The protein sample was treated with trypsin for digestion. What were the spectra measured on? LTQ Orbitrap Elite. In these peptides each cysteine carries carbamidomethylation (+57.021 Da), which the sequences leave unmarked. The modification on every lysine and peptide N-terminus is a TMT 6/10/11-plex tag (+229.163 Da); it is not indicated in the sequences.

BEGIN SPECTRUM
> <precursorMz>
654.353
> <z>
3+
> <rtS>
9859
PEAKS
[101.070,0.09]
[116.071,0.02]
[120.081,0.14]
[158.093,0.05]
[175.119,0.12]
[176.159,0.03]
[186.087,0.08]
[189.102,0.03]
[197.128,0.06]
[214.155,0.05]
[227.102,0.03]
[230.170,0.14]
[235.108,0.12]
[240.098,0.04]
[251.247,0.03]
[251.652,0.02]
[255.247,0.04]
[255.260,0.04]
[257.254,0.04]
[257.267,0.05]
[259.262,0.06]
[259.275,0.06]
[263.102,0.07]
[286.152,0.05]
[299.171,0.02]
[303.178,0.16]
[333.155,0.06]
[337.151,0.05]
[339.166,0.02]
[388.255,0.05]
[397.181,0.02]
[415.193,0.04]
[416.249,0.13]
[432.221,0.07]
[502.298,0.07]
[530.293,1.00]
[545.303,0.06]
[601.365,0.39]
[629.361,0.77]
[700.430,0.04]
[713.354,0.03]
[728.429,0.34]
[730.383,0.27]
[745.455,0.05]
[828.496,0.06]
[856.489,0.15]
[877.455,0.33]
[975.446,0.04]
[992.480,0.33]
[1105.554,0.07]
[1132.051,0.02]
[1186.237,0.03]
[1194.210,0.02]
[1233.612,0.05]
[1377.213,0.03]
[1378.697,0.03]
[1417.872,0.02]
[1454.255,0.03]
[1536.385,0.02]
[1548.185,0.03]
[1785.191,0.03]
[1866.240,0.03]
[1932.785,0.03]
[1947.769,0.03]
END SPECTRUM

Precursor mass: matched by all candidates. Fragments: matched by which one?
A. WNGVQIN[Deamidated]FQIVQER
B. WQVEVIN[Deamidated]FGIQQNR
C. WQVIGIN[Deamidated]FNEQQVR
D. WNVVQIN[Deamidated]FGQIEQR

Option D. Tally of matched b and y ions: 4 for A, 2 for B, 2 for C and 14 for D.

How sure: near certain, 99%
Annotation: 175.119 y1 | 303.178 y2 | 432.221 y3 | 545.303 y4 | 730.383 y6 | 877.455 y7 | 992.480 y8 | 1105.554 y9 | 1233.612 y10 | 416.249 b1 | 530.293 b2 | 629.361 b3 | 728.429 b4 | 856.489 b5 | 158.093 y1-NH3 | 286.152 y2-NH3 | 415.193 y3-NH3 | 713.354 y6-NH3 | 975.446 y8-NH3 | 388.255 a1 | 502.298 a2 | 601.365 a3 | 700.430 a4 | 828.496 a5 | 186.087 internal GQ | 235.108 internal N[Deamidated]F-CO | 263.102 internal N[Deamidated]F | 299.171 internal GQI | 333.155 internal FGQ | 101.070 imm. Q | 120.081 imm. F | 230.170 whole tag